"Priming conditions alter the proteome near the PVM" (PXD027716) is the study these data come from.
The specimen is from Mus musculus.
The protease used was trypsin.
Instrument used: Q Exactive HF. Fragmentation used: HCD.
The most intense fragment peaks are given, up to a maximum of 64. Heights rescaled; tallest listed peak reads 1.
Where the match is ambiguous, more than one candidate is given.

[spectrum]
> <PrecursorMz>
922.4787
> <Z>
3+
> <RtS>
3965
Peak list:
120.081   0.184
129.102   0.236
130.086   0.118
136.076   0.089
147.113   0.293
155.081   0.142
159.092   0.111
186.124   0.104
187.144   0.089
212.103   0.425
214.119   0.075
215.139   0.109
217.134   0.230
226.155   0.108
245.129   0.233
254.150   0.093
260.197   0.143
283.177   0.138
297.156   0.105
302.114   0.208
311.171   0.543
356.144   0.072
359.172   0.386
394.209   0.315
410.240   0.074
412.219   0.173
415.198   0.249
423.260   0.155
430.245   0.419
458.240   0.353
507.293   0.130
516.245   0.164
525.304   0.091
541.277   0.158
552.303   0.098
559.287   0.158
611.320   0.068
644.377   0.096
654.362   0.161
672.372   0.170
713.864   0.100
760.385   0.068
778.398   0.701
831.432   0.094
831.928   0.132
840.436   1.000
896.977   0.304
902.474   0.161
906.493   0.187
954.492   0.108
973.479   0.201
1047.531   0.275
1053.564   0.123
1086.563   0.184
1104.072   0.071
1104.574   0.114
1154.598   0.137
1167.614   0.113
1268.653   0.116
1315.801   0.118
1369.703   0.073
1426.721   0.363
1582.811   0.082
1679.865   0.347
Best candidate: FPNVTIWDLPGVGTTNFKPEEYLK (near certain)
Molecular formula: C131H193N29O37; Precursor error: +1.1 ppm; From protein: Interferon-gamma-inducible GTPase 10 (Gm12250, Q0GUM3); Organism: Mus musculus; Measured neutral mass: 2764.414 Da; Order not fixed by the main ion series: F1-P2, G11-V12, P19-E20
Interpreted peaks:
120.081 → imm. F
129.102 → y1-H2O
130.086 → y1-NH3
136.076 → imm. Y
147.113 → y1
155.081 → int. PG
159.092 → imm. W
186.124 → int. NV-CO
187.144 → int. TI-CO
212.103 → int. PN
214.119 → int. NV
215.139 → int. TI
217.134 → a2
226.155 → int. KP
245.129 → b2
254.150 → int. PGV
260.197 → y2
302.114 → int. WD
311.171 → int. PNV
356.144 → int. PEE
359.172 → b3
412.219 → int. PNVT
415.198 → int. IWD
423.260 → y3
430.245 → a4
458.240 → b4
516.245 → int. TIWD
525.304 → int. PNVTI
541.277 → b5-H2O
552.303 → y4
559.287 → b5
644.377 → a6
654.362 → b6-H2O
672.372 → b6
713.864 → y12^2
760.385 → y6-H2O
778.398 → y6
831.432 → y15-H2O^2
831.928 → y15-NH3^2
840.436 → y15^2
896.977 → y16^2
906.493 → y7
954.492 → y17^2
973.479 → b8
1047.531 → y18^2
1053.564 → y8
1086.563 → b9
1104.072 → y19^2
1104.574 → y19^2 13C
1154.598 → y20^2
1167.614 → y9
1268.653 → y10
1369.703 → y11
1426.721 → y12
1582.811 → y14
1679.865 → y15